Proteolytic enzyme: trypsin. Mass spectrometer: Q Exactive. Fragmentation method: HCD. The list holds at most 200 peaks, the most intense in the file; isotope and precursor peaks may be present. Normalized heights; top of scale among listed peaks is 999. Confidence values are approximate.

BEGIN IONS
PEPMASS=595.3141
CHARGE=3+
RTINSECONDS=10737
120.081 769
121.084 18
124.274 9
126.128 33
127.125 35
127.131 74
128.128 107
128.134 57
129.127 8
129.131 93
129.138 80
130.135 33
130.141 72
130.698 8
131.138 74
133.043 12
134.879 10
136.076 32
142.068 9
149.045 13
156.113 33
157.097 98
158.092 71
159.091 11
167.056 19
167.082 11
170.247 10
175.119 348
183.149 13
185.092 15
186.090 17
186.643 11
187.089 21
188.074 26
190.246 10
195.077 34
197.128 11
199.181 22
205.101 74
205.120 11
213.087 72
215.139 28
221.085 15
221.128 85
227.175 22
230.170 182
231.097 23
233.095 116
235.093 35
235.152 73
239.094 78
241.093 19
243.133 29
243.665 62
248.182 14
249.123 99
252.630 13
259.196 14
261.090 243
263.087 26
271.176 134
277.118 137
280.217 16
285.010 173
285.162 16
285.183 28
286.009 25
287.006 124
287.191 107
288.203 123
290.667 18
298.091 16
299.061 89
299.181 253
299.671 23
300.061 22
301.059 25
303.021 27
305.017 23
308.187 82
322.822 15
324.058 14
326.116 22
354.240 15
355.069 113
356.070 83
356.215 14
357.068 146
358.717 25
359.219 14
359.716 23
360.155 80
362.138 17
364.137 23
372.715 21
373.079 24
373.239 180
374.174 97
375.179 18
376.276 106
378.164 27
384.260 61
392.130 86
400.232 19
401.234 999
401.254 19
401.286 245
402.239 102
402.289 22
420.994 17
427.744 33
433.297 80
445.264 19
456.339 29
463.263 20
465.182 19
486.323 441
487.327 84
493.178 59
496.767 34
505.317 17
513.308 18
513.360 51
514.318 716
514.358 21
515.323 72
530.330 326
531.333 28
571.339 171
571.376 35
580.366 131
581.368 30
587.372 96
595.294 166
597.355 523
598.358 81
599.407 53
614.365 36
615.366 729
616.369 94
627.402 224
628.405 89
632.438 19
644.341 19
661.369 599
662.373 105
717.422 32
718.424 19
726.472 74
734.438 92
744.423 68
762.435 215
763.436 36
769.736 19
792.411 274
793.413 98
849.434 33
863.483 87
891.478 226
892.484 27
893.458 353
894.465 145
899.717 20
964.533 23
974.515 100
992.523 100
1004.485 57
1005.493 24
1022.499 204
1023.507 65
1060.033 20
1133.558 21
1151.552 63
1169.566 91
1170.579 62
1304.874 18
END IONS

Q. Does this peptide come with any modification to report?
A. Yes, the following: a TMT 6/10/11-plex tag on the N-terminus.

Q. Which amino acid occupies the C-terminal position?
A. The residue is arginine (R).

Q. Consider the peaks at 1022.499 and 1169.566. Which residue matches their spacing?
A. A difference of 147.067 is observed; it matches phenylalanine (F), residue mass 147.068.

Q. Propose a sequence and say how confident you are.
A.
1) (+229.16)-GNITFETMMEILR	99%

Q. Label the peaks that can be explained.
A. 120.081 is F immonium; 121.084 is F immonium iso1; 126.128 is reporter ion; 127.125 is reporter ion; 127.131 is reporter ion; 128.128 is reporter ion; 128.134 is reporter ion; 129.127 is reporter ion; 129.131 is reporter ion; 129.138 is reporter ion; 130.135 is reporter ion; 130.141 is reporter ion; 131.138 is reporter ion; 158.092 is y1-NH3; 175.119 is y1; 197.128 is internal-IT-H2O; 199.181 is internal-IL-CO; 205.101 is internal-TM-CO; 213.087 is internal-ET-H2O; 215.139 is internal-IT; 221.128 is internal-TF-CO; 227.175 is internal-IL; 230.170 is whole tag; 231.097 is internal-ET; 233.095 is internal-TM; 235.093 is internal-MM-CO; 243.133 is internal-EI; 249.123 is internal-TF; 259.196 is a1; 261.090 is internal-ME; 263.087 is internal-MM; 271.176 is y2-NH3; 277.118 is internal-FE; 287.191 is b1; 288.203 is y2; 356.215 is internal-EIL; 360.155 is internal-TFE-H2O; 362.138 is internal-ETM; 364.137 is internal-TMM; 373.239 is a2; 374.174 is internal-MEI; 375.179 is internal-MEI iso1; 378.164 is internal-TFE; 384.260 is y3-NH3; 392.130 is internal-MME; 401.234 is b2; 401.286 is y3; 402.239 is b2 iso1; 402.289 is y3 iso1; 486.323 is a3; 487.327 is a3 iso1; 493.178 is internal-ETMM; 514.318 is b3; 515.323 is b3 iso1; 530.330 is y4; 531.333 is y4 iso1; 587.372 is a4; 597.355 is b4-H2O; 598.358 is b4-H2O iso1; 615.366 is b4; 616.369 is b4 iso1; 644.341 is y5-NH3; 661.369 is y5; 662.373 is y5 iso1; 734.438 is a5; 744.423 is b5-H2O; 762.435 is b5; 763.436 is b5 iso1; 792.411 is y6; 793.413 is y6 iso1; 863.483 is a6; 891.478 is b6; 892.484 is b6 iso1; 893.458 is y7; 894.465 is y7 iso1; 964.533 is a7; 974.515 is b7-H2O; 992.523 is b7; 1004.485 is y8-H2O; 1005.493 is y8-H2O iso1; 1022.499 is y8; 1023.507 is y8 iso1; 1151.552 is y9-H2O; 1169.566 is y9; 1170.579 is y9 iso1

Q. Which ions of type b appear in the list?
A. b1, b2, b3, b4, b5, b6 and b7.

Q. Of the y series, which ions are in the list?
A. y1, y2, y3, y4, y5, y6, y7, y8 and y9.

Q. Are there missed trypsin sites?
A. No, none.

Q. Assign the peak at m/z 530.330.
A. For m/z 530.330, the assignment is y4: the last 4 residues (EILR), charge 1+.